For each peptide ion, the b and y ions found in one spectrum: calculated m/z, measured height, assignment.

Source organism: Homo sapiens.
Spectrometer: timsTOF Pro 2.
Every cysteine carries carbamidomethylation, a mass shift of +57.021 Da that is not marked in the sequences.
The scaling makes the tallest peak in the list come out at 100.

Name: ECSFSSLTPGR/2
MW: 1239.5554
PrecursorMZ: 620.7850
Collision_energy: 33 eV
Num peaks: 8
290.081 67 b2
329.193 52 y3
430.241 66 y4
543.325 14 y5
630.357 76 y6
717.389 75 y7
864.457 47 y8
951.489 100 y9

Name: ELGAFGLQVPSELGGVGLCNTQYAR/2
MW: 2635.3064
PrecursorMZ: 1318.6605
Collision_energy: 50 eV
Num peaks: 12
246.156 75 y2
371.193 86 b4
575.282 20 b6
638.326 64 y5
688.366 20 b7
816.425 36 b8
912.399 45 y7
915.493 100 b9
1082.505 43 y9
1228.621 18 b12
1341.705 20 b13
1398.726 50 b14

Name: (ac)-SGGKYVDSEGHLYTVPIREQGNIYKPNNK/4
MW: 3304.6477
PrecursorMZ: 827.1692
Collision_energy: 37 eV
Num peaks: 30
261.156 13 y2
372.188 21 b4
375.199 19 y3
472.251 82 y4
535.251 16 b5
580.254 100 b11++
588.312 19 y10++
600.346 14 y5
634.320 8 b6
636.796 47 b12++
718.328 17 b13++
730.884 14 y12++
749.346 25 b7
763.410 27 y6
768.852 3 b14++
818.386 4 b15++
835.952 62 y14++
836.378 19 b8
885.487 17 y15++
936.010 10 y16++
965.421 13 b9
990.537 4 y8
1017.542 69 y17++
1022.443 26 b10
1074.084 18 y18++
1159.501 3 b11
1171.124 19 y20++
1272.130 17 b23++
1336.675 7 y23++
1353.661 16 b24++

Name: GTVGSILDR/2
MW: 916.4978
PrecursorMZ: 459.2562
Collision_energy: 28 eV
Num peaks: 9
258.145 46 b3
290.146 32 y2
403.230 27 y3
515.282 30 b6
516.314 100 y4
603.346 30 y5
660.367 92 y6
759.436 34 y7
860.484 19 y8

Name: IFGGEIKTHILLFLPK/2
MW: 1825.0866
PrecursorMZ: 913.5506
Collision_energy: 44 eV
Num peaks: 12
244.166 46 y2
357.250 58 y3
375.203 35 b4
504.245 39 b5
617.329 14 b6
745.424 17 b7
843.570 100 y7
980.629 48 y8
1081.677 18 y9
1096.615 28 b10
1322.783 32 b12
1582.936 59 b14

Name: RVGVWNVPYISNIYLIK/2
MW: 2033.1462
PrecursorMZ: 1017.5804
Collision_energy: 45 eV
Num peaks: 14
373.281 16 y3
412.267 90 b4
536.344 75 y4
649.428 63 y5
763.471 44 y6
811.457 47 b7
850.503 40 y7
908.510 53 b8
963.587 100 y8
1071.573 15 b9
1184.657 40 b10
1385.732 32 b12
1498.817 35 b13
1661.880 34 b14

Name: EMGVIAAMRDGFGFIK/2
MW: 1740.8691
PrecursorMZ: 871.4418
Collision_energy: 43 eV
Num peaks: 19
260.197 48 y2
318.112 100 b3
407.265 18 y3
417.180 39 b4
464.287 56 y4
530.264 100 b5
601.301 43 b6
611.355 61 y5
668.377 36 y6
672.339 43 b7
1070.545 79 y9
1074.507 61 b10
1141.582 93 y10
1212.619 64 y11
1278.597 16 b12
1325.703 39 y12
1335.618 39 b13
1481.793 36 y14
1482.687 25 b14

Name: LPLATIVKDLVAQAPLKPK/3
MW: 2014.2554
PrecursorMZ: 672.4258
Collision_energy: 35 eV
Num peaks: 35
211.144 83 b2
244.166 98 y2
324.228 100 b3
372.261 52 y3
395.265 30 b4
476.297 66 b9++
476.303 27 y9++
485.345 22 y4
496.313 82 b5
532.839 45 b10++
532.845 47 y10++
582.374 52 b11++
582.397 84 y5
609.397 56 b6
617.892 11 b12++
653.434 54 y6
703.940 26 y13++
708.465 34 b7
760.482 27 y14++
765.966 27 b15++
781.493 27 y7
811.006 43 y15++
836.560 27 b8
846.525 28 y16++
852.530 82 y8
903.067 58 y17++
951.587 25 b9
951.593 37 y18++
951.599 24 y9
1064.671 39 b10
1064.683 29 y10
1179.710 24 y11
1234.777 51 b12
1307.805 11 y12
1406.873 57 y13

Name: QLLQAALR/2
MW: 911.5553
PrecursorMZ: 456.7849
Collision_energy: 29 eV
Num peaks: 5
355.234 28 b3
359.240 100 y3
430.277 65 y4
558.336 28 y5
671.420 49 y6

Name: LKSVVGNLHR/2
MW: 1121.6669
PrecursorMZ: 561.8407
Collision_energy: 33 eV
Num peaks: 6
242.186 100 b2
329.218 89 b3
596.326 38 y5
695.395 82 y6
794.463 98 y7
881.495 95 y8

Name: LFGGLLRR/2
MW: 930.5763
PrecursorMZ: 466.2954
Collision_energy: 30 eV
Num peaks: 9
261.160 98 b2
331.220 100 y2
375.203 49 b4
488.287 22 b5
601.371 24 b6
614.410 69 y5
671.431 43 y6
757.472 71 b7
818.500 24 y7

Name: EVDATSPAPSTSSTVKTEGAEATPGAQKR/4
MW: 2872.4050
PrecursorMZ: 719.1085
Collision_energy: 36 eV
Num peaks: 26
328.696 100 y6++
344.145 62 b3
415.182 62 b4
516.230 15 b5
543.289 36 y11++
559.331 14 y5
603.262 35 b6
656.384 70 y6
658.334 34 y13++
722.381 36 y14++
757.432 28 y7
771.352 16 b8
828.469 59 y8
909.471 27 y18++
957.511 32 y9
959.995 50 y19++
1003.511 19 y20++
1028.548 55 y10
1052.037 80 y21++
1085.570 14 y11
1087.556 16 y22++
1136.082 14 y23++
1179.598 28 y24++
1214.612 84 y12
1315.660 14 y13
1443.755 34 y14

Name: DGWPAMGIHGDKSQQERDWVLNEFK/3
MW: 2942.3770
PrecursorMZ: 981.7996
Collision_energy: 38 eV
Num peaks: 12
294.181 54 y2
359.135 39 b3
537.267 20 y4
839.913 20 y13++
903.960 46 y14++
1004.950 91 b18++
1058.514 46 y17++
1137.478 21 b11
1143.567 41 y19++
1147.524 91 b20++
1293.132 100 y22++
1325.609 82 b23++

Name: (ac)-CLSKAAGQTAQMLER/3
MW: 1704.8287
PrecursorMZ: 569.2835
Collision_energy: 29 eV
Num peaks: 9
304.162 70 y2
338.676 50 y5++
417.246 55 y3
480.234 52 b9++
673.334 16 b6
676.345 100 y5
730.355 63 b7
1030.499 52 b10
1033.510 12 y9